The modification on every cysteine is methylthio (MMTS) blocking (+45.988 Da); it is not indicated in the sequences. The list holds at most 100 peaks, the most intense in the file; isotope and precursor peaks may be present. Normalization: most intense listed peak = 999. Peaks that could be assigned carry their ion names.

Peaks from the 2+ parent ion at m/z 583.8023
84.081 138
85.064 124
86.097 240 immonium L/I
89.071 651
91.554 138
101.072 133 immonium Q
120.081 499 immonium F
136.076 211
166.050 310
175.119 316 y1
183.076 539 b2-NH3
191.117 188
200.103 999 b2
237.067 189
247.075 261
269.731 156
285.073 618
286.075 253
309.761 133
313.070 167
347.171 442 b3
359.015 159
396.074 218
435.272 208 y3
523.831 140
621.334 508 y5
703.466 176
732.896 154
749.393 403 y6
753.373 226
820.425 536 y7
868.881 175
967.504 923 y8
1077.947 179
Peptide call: AQFAQGEFLR (99%)
Formula: C53H79N15O15
Precursor error: +1.7 ppm
Matched intensity: 54%
Bonds covered: 6 of 9
Observed mass: 1165.590 Da
Order taken from the database: A1-Q2, G6-E7, F8-L9

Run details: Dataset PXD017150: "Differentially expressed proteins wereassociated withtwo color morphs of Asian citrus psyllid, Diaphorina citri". The sample was taken from Diaphorina citri. Protease: trypsin. Instrument = Q Exactive.